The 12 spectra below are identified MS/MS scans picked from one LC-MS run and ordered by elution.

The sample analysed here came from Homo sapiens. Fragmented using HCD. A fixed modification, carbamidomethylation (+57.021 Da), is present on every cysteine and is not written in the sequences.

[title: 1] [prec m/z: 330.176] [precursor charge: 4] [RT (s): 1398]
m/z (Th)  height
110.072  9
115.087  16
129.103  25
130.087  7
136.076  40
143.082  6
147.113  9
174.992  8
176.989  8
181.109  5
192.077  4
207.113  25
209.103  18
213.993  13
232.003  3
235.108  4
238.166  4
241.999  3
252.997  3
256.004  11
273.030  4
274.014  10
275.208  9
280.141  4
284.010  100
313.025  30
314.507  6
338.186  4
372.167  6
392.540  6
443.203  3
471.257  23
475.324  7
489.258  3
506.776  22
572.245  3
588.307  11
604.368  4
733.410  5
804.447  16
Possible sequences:
1. AAYAHAEESIKK, 99%
Mods: none
Explained peaks: [(110.072, "imm H"), (115.087, "a2"), (129.103, "y1-H2O"), (130.087, "y1-NH3"), (136.076, "imm Y"), (143.082, "b2"), (147.113, "y1"), (181.109, "internal AH-CO"), (207.113, "internal AY-CO"), (209.103, "internal AH"), (235.108, "internal AY"), (238.166, "y4^2"), (275.208, "y2"), (280.141, "internal AHA"), (314.507, "y8^3"), (338.186, "y9^3"), (372.167, "internal YAH"), (392.540, "y10^3"), (443.203, "internal AYAH"), (471.257, "y8^2"), (475.324, "y4"), (506.776, "y9^2"), (588.307, "y10^2"), (604.368, "y5"), (733.410, "y6"), (804.447, "y7")]

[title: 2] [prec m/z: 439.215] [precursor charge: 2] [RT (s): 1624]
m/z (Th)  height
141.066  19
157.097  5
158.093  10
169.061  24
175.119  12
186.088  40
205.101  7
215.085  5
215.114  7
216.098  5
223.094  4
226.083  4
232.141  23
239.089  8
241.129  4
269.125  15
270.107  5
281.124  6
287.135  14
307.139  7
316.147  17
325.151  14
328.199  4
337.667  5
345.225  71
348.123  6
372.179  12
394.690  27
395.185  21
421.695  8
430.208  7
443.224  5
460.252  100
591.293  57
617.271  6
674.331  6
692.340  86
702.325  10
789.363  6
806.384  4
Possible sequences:
1. ANTMDIGR, 99%
Mods: none
Explained peaks: [(158.093, "a2"), (169.061, "b2-NH3"), (175.119, "y1"), (186.088, "b2"), (215.114, "y2-NH3"), (216.098, "internal NT"), (232.141, "y2"), (269.125, "b3-H2O"), (270.107, "b3-NH3"), (287.135, "b3"), (328.199, "y3-NH3"), (337.667, "y6-H2O^2"), (345.225, "y3"), (348.123, "internal TMD"), (394.690, "y7-H2O^2"), (395.185, "y7-NH3^2"), (430.208, "parent-H2O^2"), (443.224, "y4-NH3"), (460.252, "y4"), (591.293, "y5"), (674.331, "y6-H2O"), (692.340, "y6"), (789.363, "y7-NH3"), (806.384, "y7")]

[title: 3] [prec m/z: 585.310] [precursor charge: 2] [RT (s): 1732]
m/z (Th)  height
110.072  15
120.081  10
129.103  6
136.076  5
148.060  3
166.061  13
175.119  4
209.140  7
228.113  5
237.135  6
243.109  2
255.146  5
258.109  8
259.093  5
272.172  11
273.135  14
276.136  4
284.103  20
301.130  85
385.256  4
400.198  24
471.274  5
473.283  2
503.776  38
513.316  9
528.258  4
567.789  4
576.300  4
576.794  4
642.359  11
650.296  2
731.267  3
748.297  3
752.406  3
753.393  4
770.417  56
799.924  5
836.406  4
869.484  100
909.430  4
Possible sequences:
1. YHVQEQLPR, 99%
Mods: none
Explained peaks: [(110.072, "imm H"), (136.076, "imm Y"), (175.119, "y1"), (209.140, "internal HV-CO"), (237.135, "internal HV"), (255.146, "y2-NH3"), (258.109, "internal QE"), (272.172, "y2"), (273.135, "a2"), (301.130, "b2"), (385.256, "y3"), (400.198, "b3"), (503.776, "y8^2"), (513.316, "y4"), (528.258, "b4"), (576.300, "parent-H2O^2"), (576.794, "parent-NH3^2"), (642.359, "y5"), (752.406, "y6-H2O"), (753.393, "y6-NH3"), (770.417, "y6"), (869.484, "y7")]

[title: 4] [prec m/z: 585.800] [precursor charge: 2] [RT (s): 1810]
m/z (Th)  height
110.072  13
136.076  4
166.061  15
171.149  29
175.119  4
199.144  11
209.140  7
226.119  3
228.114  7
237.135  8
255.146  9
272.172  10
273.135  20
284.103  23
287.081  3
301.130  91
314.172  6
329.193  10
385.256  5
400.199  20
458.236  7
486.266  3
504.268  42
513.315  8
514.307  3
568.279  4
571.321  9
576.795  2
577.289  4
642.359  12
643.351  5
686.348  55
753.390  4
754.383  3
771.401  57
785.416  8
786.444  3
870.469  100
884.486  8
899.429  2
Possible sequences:
1. YHVQ(deam)EQLPR, 95%
Mods: deamidation on Q4
Explained peaks: [(110.072, "imm H"), (136.076, "imm Y"), (175.119, "y1"), (209.140, "internal HV-CO"), (237.135, "internal HV"), (255.146, "y2-NH3"), (272.172, "y2"), (273.135, "a2"), (301.130, "b2"), (385.256, "y3"), (400.199, "b3"), (504.268, "y8^2"), (513.315, "y4"), (576.795, "parent-H2O^2"), (577.289, "parent-NH3^2"), (642.359, "y5"), (753.390, "y6-H2O"), (771.401, "y6"), (870.469, "y7"), (899.429, "b7")]

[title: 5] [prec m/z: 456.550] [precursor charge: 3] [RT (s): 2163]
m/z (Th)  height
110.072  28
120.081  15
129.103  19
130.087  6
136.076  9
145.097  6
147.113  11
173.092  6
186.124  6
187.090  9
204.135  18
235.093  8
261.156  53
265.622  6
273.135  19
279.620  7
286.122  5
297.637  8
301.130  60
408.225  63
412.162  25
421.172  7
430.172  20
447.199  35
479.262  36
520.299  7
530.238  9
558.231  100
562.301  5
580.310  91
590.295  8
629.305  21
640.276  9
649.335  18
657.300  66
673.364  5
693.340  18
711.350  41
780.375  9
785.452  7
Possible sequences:
1. HYEQVMTAFGGK, 90%
Mods: none
Explained peaks: [(110.072, "imm H"), (120.081, "imm F"), (129.103, "y1-H2O"), (130.087, "y1-NH3"), (136.076, "imm Y"), (145.097, "internal TA-CO"), (147.113, "y1"), (173.092, "internal TA"), (186.124, "y2-H2O"), (204.135, "y2"), (261.156, "y3"), (273.135, "a2"), (279.620, "b4^2"), (301.130, "b2"), (408.225, "y4"), (412.162, "b3-H2O"), (421.172, "internal YEQ"), (430.172, "b3"), (479.262, "y5"), (530.238, "a4"), (558.231, "b4"), (562.301, "y6-H2O"), (580.310, "y6"), (629.305, "a5"), (640.276, "b5-NH3"), (657.300, "b5"), (693.340, "y7-H2O"), (711.350, "y7")]

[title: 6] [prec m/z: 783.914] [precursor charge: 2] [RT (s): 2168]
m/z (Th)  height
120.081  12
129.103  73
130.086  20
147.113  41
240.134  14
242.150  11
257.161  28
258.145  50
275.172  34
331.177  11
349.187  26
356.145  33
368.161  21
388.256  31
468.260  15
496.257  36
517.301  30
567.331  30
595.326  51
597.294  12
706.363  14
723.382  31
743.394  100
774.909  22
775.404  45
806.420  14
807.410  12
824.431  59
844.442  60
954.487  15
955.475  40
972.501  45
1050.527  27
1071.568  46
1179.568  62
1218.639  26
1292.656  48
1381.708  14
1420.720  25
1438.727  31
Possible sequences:
1. KGYFVQTPEELQK, 99%
Mods: none
Explained peaks: [(120.081, "imm F"), (129.103, "y1-H2O"), (130.086, "y1-NH3"), (147.113, "y1"), (242.150, "internal LQ"), (257.161, "y2-H2O"), (258.145, "y2-NH3"), (275.172, "y2"), (331.177, "b3-H2O"), (349.187, "b3"), (356.145, "internal PEE"), (368.161, "internal GYF"), (388.256, "y3"), (468.260, "a4"), (496.257, "b4"), (517.301, "y4"), (567.331, "a5"), (595.326, "b5"), (706.363, "b6-NH3"), (723.382, "b6"), (743.394, "y6"), (774.909, "parent-H2O^2"), (775.404, "parent-NH3^2"), (806.420, "b7-H2O"), (807.410, "b7-NH3"), (824.431, "b7"), (844.442, "y7"), (954.487, "y8-H2O"), (955.475, "y8-NH3"), (972.501, "y8"), (1050.527, "b9"), (1071.568, "y9"), (1179.568, "b10"), (1218.639, "y10"), (1292.656, "b11"), (1381.708, "y11"), (1420.720, "b12"), (1438.727, "y12")]

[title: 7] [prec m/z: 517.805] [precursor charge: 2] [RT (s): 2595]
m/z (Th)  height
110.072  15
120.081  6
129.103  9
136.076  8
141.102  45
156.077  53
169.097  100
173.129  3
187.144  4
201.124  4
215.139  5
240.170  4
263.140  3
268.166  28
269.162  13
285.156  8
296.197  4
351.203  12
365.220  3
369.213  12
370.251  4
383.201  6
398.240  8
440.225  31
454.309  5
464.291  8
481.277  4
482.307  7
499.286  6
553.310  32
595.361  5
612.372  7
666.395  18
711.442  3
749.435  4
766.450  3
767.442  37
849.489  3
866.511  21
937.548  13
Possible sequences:
1. PAVTLLGNIH, 99%
Mods: none
Explained peaks: [(110.072, "imm H"), (141.102, "a2"), (156.077, "y1"), (169.097, "b2"), (173.129, "internal VT-CO"), (187.144, "internal TL-CO"), (201.124, "internal VT"), (215.139, "internal TL"), (240.170, "a3"), (268.166, "b3"), (269.162, "y2"), (285.156, "internal LGN"), (351.203, "b4-H2O"), (369.213, "b4"), (383.201, "y3"), (398.240, "internal LLGN"), (440.225, "y4"), (464.291, "b5-H2O"), (553.310, "y5"), (666.395, "y6"), (749.435, "y7-H2O"), (766.450, "b8"), (767.442, "y7"), (849.489, "y8-NH3"), (866.511, "y8"), (937.548, "y9")]

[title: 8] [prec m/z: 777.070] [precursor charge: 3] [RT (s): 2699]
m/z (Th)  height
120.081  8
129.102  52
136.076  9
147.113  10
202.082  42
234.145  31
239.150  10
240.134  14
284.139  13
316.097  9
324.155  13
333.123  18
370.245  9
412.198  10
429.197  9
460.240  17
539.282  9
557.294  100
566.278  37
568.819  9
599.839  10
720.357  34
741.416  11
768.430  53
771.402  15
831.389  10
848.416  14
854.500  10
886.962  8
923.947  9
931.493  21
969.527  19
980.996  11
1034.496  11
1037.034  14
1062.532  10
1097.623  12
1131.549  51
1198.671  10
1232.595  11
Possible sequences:
1. KQLLEELDKTPWQYPPESK, 90%
Mods: none
Explained peaks: [(120.081, "b2-H2O^2"), (129.102, "y1-H2O"), (136.076, "imm Y"), (147.113, "y1"), (234.145, "y2"), (239.150, "b2-H2O"), (240.134, "b2-NH3"), (284.139, "internal PW"), (324.155, "internal PPE"), (370.245, "b3"), (412.198, "internal PWQ"), (460.240, "y4"), (539.282, "y5-H2O"), (557.294, "y5"), (566.278, "y9^2"), (599.839, "b10^2"), (720.357, "y6"), (741.416, "b6"), (771.402, "parent-NH3^3"), (831.389, "y7-NH3"), (848.416, "y7"), (854.500, "b7"), (886.962, "b14^2"), (923.947, "y15^2"), (969.527, "b8"), (1034.496, "y8"), (1037.034, "y17^2"), (1097.623, "b9"), (1131.549, "y9"), (1198.671, "b10"), (1232.595, "y10")]

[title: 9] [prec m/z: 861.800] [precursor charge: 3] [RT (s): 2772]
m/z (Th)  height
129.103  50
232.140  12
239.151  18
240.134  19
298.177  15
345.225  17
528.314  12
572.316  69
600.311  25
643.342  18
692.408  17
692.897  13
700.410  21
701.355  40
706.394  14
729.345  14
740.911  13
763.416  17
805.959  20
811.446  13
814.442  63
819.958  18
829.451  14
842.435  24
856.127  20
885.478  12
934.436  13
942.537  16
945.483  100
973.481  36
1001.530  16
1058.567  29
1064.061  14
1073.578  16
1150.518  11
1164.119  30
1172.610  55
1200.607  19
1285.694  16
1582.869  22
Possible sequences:
1. RQSLADTTKPSLINIMIEPQATR, 90%
Mods: none
Explained peaks: [(298.177, "internal PSL"), (572.316, "y5"), (643.342, "y11^2"), (701.355, "y6"), (706.394, "b13^2"), (763.416, "b14^2"), (811.446, "b15-NH3^2"), (814.442, "y7"), (819.958, "b15^2"), (856.127, "parent-NH3^3"), (885.478, "b16^2"), (945.483, "y8"), (1001.530, "b9"), (1058.567, "y9"), (1172.610, "y10"), (1285.694, "y11"), (1582.869, "y14")]

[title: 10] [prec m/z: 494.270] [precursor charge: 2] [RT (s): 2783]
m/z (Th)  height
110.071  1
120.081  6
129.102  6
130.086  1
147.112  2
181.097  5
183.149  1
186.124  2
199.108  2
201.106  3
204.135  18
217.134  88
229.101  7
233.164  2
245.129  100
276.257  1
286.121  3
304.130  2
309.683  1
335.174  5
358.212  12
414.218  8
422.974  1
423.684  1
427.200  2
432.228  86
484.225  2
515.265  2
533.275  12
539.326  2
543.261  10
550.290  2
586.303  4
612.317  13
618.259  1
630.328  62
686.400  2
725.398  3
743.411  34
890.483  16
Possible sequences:
1. PFLPTPMGK, 99%
Mods: none
Explained peaks: [(120.081, "imm F"), (129.102, "y1-H2O"), (130.086, "y1-NH3"), (147.112, "y1"), (181.097, "internal PT-H2O"), (186.124, "y2-H2O"), (199.108, "internal PT"), (201.106, "internal PM-CO"), (204.135, "y2"), (217.134, "a2"), (229.101, "internal PM"), (245.129, "b2"), (286.121, "internal PMG"), (335.174, "y3"), (358.212, "b3"), (414.218, "y4-H2O"), (427.200, "internal PTPM"), (432.228, "y4"), (484.225, "internal PTPMG"), (515.265, "y5-H2O"), (533.275, "y5"), (612.317, "y6-H2O"), (630.328, "y6"), (725.398, "y7-H2O"), (743.411, "y7"), (890.483, "y8")]

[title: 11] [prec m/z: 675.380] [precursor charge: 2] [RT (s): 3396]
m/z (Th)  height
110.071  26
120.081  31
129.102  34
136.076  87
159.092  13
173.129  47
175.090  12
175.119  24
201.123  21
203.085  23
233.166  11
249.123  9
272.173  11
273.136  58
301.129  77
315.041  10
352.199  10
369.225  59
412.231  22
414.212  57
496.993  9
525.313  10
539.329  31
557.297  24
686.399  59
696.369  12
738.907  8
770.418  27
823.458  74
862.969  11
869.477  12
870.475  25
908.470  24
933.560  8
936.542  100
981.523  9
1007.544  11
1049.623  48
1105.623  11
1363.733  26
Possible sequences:
1. NWILHFGLPPR, 99%
Mods: none
Explained peaks: [(110.071, "imm H"), (120.081, "imm F"), (159.092, "imm W"), (175.119, "y1"), (272.173, "y2"), (273.136, "a2"), (301.129, "b2"), (352.199, "y3-NH3"), (369.225, "y3"), (412.231, "y7^2"), (414.212, "b3"), (525.313, "y9^2"), (539.329, "y5"), (686.399, "y6"), (823.458, "y7"), (936.542, "y8"), (981.523, "b8"), (1049.623, "y9")]

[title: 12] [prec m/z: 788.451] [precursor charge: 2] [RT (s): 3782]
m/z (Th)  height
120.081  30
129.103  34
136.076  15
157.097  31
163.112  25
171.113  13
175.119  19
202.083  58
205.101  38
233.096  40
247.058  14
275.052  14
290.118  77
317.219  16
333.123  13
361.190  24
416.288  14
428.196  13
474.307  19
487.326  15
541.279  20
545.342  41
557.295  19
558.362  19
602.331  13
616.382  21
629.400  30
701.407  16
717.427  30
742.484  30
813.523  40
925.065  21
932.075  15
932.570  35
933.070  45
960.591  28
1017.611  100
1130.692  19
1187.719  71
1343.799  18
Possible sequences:
1. TMGVGLGFAIAAAVVAK, 99%
Mods: none
Explained peaks: [(120.081, "imm F"), (129.103, "y1-H2O"), (157.097, "internal GV"), (171.113, "internal GL"), (205.101, "a2"), (233.096, "b2"), (290.118, "b3"), (317.219, "y3"), (416.288, "y4"), (428.196, "b5-H2O"), (487.326, "y5"), (541.279, "b6-H2O"), (558.362, "y6"), (629.400, "y7"), (742.484, "y8"), (813.523, "y9"), (960.591, "y10"), (1017.611, "y11"), (1130.692, "y12"), (1187.719, "y13"), (1343.799, "y15")]